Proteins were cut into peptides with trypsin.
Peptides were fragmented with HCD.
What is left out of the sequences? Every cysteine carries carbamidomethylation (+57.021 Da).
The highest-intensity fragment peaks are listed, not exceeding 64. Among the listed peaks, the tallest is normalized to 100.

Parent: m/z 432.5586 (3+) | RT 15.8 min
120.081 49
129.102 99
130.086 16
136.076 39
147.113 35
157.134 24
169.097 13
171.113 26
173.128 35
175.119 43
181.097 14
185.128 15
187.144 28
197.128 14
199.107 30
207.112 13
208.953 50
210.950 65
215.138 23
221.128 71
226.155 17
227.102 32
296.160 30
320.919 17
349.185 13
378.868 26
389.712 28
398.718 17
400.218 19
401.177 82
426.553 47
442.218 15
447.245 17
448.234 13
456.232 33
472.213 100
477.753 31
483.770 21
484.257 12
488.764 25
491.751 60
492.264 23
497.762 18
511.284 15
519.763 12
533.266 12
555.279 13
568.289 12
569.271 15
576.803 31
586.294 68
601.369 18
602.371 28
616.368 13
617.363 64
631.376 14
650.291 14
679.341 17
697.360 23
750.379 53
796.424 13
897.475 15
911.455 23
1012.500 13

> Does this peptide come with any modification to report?
No, none to report.

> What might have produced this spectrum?
REDAPKVDAPTP
Posterior probability: 0.99

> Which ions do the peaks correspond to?
* 401.18 = b3
* 472.21 = b4
* 569.27 = b5
* 697.36 = b6
* 349.19 = b6 2+
* 796.42 = b7
* 398.72 = b7 2+
* 911.46 = b8
* 456.23 = b8 2+
* 491.75 = b9 2+
* 199.11 = y2-H2O
* 296.16 = y3-H2O
* 389.71 = b7-H2O 2+
* 426.55 = parent-H2O 3+
* 511.28 = internal PKVDA

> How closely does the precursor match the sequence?
The theoretical value, m/z 432.5579, yields a relative error of +1.7 ppm.